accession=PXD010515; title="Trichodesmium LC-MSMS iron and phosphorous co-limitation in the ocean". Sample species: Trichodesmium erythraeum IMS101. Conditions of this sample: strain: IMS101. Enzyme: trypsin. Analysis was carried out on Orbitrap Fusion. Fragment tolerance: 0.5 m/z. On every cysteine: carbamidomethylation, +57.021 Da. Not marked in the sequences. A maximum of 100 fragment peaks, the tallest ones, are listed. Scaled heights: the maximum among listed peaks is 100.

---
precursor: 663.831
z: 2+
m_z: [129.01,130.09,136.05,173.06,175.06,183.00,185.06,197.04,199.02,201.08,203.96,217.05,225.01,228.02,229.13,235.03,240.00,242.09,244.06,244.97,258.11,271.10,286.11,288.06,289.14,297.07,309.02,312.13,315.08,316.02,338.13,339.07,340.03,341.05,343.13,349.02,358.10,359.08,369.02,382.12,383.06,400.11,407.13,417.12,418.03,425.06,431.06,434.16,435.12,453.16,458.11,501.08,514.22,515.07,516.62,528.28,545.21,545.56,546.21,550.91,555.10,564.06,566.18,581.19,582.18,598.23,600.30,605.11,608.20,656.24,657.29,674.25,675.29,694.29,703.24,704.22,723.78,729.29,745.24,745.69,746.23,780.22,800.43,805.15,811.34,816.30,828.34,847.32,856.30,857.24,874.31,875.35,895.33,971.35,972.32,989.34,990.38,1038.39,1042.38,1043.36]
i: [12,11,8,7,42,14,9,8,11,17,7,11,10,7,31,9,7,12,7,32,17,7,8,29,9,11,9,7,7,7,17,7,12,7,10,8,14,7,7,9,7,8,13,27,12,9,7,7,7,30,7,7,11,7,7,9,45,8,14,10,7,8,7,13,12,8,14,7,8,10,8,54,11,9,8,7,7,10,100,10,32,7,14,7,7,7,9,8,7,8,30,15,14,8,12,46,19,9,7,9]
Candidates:
#1 [-17.0265]-QLLDEAEQEIR	0.99
Modified residues: cyclisation to pyroglutamate on the N-terminus; Monoisotopic mass: 1325.6463 Da; Share of listed intensity explained: 42%; Backbone bonds with an ion: 10 of 10; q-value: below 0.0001; Observed mass: 1325.647 Da
Ions assigned: 175.06 [y1+]; 197.04 [a2+]; 225.01 [b2+]; 271.10 [y2-NH3+]; 288.06 [y2+]; 338.13 [b3+]; 400.11 [y3-NH3+]; 417.12 [y3+]; 425.06 [a4+]; 435.12 [b4-H2O+]; 453.16 [b4+]; 545.21 [y4+]; 608.20 [y10++]; 656.24 [y5-H2O+]; 674.25 [y5+]; 675.29 [y5+ 13C]; 745.24 [y6+]; 856.30 [y7-H2O+]; 874.31 [y7+]; 875.35 [y7+ 13C]; 971.35 [y8-H2O+]; 972.32 [y8-NH3+]; 989.34 [y8+]; 990.38 [y8+ 13C]